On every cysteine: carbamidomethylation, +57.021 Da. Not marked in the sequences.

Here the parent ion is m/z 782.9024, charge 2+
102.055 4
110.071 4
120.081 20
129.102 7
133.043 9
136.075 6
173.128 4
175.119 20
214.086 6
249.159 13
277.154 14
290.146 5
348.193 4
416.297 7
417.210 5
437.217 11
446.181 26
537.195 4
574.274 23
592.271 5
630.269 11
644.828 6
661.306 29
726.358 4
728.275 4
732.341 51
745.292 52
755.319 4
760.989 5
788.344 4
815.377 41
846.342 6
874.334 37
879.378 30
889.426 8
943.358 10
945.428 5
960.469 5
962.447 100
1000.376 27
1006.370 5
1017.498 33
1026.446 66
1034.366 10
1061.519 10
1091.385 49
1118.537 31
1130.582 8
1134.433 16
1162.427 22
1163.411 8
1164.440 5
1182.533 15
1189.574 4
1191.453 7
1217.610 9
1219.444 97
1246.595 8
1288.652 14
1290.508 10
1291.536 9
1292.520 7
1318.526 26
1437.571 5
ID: LYASLGANDEDIRK [90%]
Mods: none
Theoretical neutral mass: 1563.7893 Da
Precursor mass error: +0.6 ppm
Explained intensity: 13%
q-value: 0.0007
Fragment assignments:
* 102.06 = E immonium
* 129.10 = y1-18
* 136.08 = Y immonium
* 249.16 = a2
* 277.15 = b2
* 348.19 = b3
* 416.30 = y3
* 417.21 = b4-18
* 644.83 = y12(2+)
* 726.36 = y13(2+)
* 889.43 = y7
* 960.47 = y8
* 1017.50 = y9
* 1130.58 = y10
* 1217.61 = y11
* 1288.65 = y12

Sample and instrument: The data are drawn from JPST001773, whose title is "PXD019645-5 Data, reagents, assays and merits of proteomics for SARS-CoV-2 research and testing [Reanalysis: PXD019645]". The proteins underwent trypsin digestion. Mass spectrometer used: Orbitrap Fusion Lumos.